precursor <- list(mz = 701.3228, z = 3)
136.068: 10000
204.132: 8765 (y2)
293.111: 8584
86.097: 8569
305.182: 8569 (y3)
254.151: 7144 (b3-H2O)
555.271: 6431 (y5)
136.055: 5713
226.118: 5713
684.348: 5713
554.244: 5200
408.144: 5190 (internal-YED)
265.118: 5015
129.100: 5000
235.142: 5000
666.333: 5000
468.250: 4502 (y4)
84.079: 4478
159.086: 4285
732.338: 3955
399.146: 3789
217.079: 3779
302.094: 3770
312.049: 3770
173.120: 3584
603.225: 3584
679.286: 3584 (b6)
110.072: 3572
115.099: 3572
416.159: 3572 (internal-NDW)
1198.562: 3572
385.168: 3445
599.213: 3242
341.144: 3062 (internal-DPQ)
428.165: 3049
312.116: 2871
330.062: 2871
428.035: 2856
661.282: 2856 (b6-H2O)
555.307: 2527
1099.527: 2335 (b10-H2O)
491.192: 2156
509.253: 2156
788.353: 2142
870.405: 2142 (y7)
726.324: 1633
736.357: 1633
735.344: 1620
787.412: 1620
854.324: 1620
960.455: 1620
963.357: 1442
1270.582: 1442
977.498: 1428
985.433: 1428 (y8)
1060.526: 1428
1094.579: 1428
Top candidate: ATVYEDPQVNDWESYTGK (confidence 0.90)
PTMs: none
Matched intensity: 27%
Precursor neutral mass: 2100.947 Da
Residues whose order the peaks leave open: A1-D6, P7-N10, W12-E13, G17-K18

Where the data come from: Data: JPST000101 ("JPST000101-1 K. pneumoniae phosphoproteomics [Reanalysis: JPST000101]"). Sample source (organism): Klebsiella pneumoniae. Peptides were generated by digestion with trypsin. Instrument used: TripleTOF 5600.